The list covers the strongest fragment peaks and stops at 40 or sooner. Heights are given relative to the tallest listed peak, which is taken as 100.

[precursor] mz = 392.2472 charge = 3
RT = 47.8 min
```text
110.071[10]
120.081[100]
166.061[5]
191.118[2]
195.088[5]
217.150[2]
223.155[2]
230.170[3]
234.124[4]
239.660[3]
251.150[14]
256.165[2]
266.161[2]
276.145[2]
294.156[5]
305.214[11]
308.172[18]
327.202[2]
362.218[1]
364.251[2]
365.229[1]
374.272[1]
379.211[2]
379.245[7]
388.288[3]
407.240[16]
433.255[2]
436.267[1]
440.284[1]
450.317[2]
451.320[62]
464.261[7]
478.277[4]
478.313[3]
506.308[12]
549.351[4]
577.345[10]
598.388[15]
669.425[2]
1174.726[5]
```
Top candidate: IHGVVAFK[+304.2071]
Confidence in the match: 99%
Modifications: a TMTpro tag on K8
Formula: C50[13C]7H92N12[15N]2O12
Monoisotopic mass: 1173.7195 Da
Precursor mass error: +0.3 ppm
Matched intensity: 85%
Cleavages seen: 6 of 7
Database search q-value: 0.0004
Order taken from the database: I1-H2
Ion assignments: 110.07 imm(H); 120.08 imm(F); 195.09 int. HG; 223.16 a2; 251.15 b2; 256.17 int. GVV; 294.16 int. HGV; 305.21 intact tag; 308.17 b3; 327.20 int. GVVA; 379.25 a4; 407.24 b4; 451.32 y1; 478.31 a5; 506.31 b5; 549.35 a6; 577.35 b6; 598.39 y2; 669.43 y3; 1174.73 prec

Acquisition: The sample was sourced from Rattus norvegicus. Recorded for this sample: material: hippocampus; time: young adult (8 weeks old at start); tmt mix: ethanol gavage and water gavage rats; fraction: 8. Digestion of the proteins employed trypsin. Measurements were performed with Q Exactive HF as the instrument.